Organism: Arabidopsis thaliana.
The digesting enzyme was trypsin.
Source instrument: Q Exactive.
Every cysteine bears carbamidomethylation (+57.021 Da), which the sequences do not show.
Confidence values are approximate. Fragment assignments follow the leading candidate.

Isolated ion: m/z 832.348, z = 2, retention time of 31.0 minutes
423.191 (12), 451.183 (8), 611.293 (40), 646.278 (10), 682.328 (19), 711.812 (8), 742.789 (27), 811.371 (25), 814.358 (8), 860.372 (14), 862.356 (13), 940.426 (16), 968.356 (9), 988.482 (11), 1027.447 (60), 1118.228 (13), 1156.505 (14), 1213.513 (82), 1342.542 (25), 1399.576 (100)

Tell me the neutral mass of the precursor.
1662.681 Da, from (m/z − 1.00728) × 2.

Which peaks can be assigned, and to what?
423.19	a4
451.18	b4
611.29	y5
682.33	y6
811.37	y7
940.43	y8
1027.45	y9
1156.51	y10
1213.51	y11
1342.54	y12
1399.58	y13

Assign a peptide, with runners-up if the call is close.
YTGEGESEEAKEGMF (confidence 99%)